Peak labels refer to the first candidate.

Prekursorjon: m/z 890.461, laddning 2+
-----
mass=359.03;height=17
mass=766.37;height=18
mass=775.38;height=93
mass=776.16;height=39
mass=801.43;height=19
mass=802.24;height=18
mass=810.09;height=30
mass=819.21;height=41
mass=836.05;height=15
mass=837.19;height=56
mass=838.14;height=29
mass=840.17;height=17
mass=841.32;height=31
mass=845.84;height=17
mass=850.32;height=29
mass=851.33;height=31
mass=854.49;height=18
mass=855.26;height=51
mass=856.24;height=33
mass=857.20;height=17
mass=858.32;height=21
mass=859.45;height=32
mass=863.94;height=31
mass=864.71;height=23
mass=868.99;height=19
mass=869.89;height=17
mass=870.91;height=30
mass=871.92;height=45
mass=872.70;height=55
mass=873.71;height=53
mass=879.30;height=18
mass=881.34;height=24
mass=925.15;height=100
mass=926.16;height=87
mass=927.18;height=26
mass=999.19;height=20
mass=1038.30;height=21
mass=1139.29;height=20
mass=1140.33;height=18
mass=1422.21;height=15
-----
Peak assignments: 359.03 y3; 766.37 y14-H2O++; 775.38 y14++; 810.09 y7-H2O; 837.19 b8-H2O; 838.14 b8-H2O isotope; 855.26 b8; 856.24 b8 isotope; 881.34 p-H2O++; 925.15 y8; 1038.30 y9; 1139.29 y10
Assignment: ETPAELTLPNNIQPDK - good
PTMs: none; Molecular formula: C77H126N20O28; Share of listed intensity explained: 38%; Bond coverage: 5 of 15; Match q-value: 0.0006; Observed mass: 1778.907 Da; Order not shown by the fragments: E1-T2, P3-L6, P9-Q13, P14-K16

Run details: Protease: trypsin. Fragmentation was done with CID. MS2 resolution: low (0.5 m/z tolerance).